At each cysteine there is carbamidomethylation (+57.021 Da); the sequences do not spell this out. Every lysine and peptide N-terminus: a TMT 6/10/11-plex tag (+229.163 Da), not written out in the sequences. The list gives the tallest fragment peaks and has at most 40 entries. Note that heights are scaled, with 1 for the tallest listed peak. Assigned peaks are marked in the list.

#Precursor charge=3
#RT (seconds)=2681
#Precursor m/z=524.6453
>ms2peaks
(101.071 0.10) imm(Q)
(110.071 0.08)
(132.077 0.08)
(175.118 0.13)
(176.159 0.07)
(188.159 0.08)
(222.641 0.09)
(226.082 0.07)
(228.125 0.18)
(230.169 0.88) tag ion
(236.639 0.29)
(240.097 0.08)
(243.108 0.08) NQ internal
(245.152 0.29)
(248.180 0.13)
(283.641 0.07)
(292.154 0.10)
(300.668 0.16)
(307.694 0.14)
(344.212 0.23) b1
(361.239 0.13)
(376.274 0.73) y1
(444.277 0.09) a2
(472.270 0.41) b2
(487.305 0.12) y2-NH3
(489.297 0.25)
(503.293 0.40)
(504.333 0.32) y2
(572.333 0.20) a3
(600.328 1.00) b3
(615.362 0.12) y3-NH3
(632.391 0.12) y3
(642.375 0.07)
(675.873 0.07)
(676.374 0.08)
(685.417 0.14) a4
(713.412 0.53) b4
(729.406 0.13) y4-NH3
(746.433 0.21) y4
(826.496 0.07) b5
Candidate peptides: {"NQQLINQQK": "99%"}
Modifications: only the fixed ones; Monoisotopic mass: 1570.9197 Da; Mass error: -3.6 ppm; Cleavages seen: 8 of 8; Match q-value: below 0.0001; Protein match: Nucleoprotein TPR (Tpr, F6ZDS4); Position in protein: 1413-1421

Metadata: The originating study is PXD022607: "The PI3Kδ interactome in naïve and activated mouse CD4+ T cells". Sampled organism(s): Mus musculus. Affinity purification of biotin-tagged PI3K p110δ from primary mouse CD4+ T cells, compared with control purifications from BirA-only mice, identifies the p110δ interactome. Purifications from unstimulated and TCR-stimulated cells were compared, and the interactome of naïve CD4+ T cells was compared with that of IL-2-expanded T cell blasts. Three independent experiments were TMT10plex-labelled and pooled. Cleavage enzyme: trypsin. Run on Q Exactive Plus, fragmented with HCD.